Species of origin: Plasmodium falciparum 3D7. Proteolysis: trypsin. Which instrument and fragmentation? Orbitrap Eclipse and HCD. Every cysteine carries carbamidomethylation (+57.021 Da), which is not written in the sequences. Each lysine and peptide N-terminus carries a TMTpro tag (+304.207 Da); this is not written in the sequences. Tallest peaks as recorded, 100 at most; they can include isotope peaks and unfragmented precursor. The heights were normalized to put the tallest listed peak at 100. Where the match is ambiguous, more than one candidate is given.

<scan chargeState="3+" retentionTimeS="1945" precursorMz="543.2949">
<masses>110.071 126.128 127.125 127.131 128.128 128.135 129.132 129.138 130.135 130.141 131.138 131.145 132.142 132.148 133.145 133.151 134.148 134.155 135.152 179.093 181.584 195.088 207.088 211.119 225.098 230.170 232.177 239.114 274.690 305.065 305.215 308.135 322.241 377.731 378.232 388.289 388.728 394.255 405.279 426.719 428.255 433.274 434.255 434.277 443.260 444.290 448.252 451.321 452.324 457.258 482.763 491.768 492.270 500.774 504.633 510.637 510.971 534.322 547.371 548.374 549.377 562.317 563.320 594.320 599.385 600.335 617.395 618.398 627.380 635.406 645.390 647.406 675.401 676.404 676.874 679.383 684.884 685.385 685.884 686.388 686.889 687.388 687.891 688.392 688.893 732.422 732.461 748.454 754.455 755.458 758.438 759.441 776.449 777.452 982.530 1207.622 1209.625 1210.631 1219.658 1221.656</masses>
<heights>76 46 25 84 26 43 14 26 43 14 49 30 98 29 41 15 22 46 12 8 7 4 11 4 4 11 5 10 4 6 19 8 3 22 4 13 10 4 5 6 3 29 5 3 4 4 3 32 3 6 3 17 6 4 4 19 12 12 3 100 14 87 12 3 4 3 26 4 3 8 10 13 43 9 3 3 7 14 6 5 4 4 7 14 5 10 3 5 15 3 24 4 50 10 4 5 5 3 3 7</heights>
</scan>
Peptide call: QEITHS[+79.9663]PK, 0.99
Modifications: phosphorylation on S6 | Elemental formula: C56[13C]14H117N14[15N]4O23P | Monoisotopic mass: 1626.8628 Da | Error: +0.1 ppm | Share of listed intensity explained: 84% | Cleavages seen: 7 of 7 | From protein: HRDC domain-containing protein (PF3D7_1417100, Q8ILS5) | Organism: Plasmodium falciparum | Precursor neutral mass: 1626.863 Da
Peak assignments: 110.071: H immonium, 126.128: tag reporter, 127.125: tag reporter, 127.131: tag reporter, 128.128: tag reporter, 128.135: tag reporter, 129.132: tag reporter, 129.138: tag reporter, 130.135: tag reporter, 130.141: tag reporter, 131.138: tag reporter, 131.145: tag reporter, 132.142: tag reporter, 132.148: tag reporter, 133.145: tag reporter, 133.151: tag reporter, 134.148: tag reporter, 134.155: tag reporter, 135.152: tag reporter, 211.119: internal TH-CO, 239.114: internal TH, 274.690: y2²⁺, 305.065: internal HS[+79.9663], 305.215: whole tag, 377.731: y4-H3PO4²⁺, 378.232: y4-H3PO4²⁺ M+1, 405.279: a1, 426.719: y4²⁺, 428.255: y5-H3PO4²⁺, 433.274: b1, 434.277: b1 M+1, 448.252: b5-H2O²⁺, 451.321: y1, 452.324: y1 M+1, 457.258: b5²⁺, 491.768: b6-H3PO4²⁺, 492.270: b6-H3PO4²⁺ M+1, 510.637: precursor-H3PO4³⁺, 510.971: precursor-H3PO4³⁺ M+1, 534.322: a2, 548.374: y2, 549.377: y2 M+1, 562.317: b2, 563.320: b2 M+1, 617.395: y3-H3PO4, 618.398: y3-H3PO4 M+1, 647.406: a3, 675.401: b3, 676.404: b3 M+1, 748.454: a4, 754.455: y4-H3PO4, 755.458: y4-H3PO4 M+1, 758.438: b4-H2O, 759.441: b4-H2O M+1, 776.449: b4, 777.452: b4 M+1, 982.530: b6-H3PO4